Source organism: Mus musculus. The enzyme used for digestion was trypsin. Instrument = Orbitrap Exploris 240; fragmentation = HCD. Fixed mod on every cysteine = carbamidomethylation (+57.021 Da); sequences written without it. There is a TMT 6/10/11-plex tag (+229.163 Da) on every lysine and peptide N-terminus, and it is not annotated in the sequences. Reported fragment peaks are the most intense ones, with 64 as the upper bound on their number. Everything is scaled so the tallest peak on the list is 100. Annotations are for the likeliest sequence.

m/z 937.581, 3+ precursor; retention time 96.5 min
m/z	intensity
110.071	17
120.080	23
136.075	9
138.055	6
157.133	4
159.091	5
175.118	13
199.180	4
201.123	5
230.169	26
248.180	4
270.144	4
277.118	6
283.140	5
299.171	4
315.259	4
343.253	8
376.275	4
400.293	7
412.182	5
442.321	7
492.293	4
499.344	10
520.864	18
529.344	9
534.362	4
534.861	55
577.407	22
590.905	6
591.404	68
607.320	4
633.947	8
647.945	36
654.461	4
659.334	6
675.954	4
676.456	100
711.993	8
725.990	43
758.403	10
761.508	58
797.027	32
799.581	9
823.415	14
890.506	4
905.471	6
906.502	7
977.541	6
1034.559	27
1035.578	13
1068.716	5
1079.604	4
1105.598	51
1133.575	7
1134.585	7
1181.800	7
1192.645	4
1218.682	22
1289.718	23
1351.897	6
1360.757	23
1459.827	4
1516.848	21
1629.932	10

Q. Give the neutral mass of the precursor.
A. Take the m/z, subtract 1.00728, multiply what remains by 3, and you get 2809.721 Da.

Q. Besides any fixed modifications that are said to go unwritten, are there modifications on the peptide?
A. No, nothing to report.

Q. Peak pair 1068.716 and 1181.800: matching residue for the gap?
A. They sit 113.084 apart, and that matches leucine or isoleucine (L/I) (residue mass 113.084).

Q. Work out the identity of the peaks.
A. b9(2+) (676.456), b7(2+) (591.404), b11(2+) (761.508), b6(2+) (534.861), y10 (1105.598), b10(2+) (725.990), b8(2+) (647.945), b12(2+) (797.027), y9 (1034.559), intact tag (230.169), y13 (1360.757), y12 (1289.718), immonium F (120.080), y11 (1218.682), y15 (1516.848), y1 (175.118), y16 (1629.932), b5(2+) (499.344), b3 (799.581), y4 (529.344), b1 (343.253), b3(2+) (400.293), y7 (906.502), b2 (442.321), b7 (1181.800), b9 (1351.897), y8 (977.541), b6 (1068.716), int PTA (270.144), y14 (1459.827), a1 (315.259), int GVAA (299.171)

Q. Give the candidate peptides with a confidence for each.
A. LVKPTAIIGVAAIAGAFTEQILR (99%)

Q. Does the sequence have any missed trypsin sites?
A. No missed sites.

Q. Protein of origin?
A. NADP-dependent malic enzyme, mitochondrial (Me3, Q8BMF3), residues 405 to 427.

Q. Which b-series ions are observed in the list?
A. b1, b2, b3, b5, b6, b7, b8, b9, b10, b11 and b12.

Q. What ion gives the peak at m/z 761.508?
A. The peak at m/z 761.508 belongs to b11(2+), i.e. the first 11 residues (LVKPTAIIGVA), charge 2+.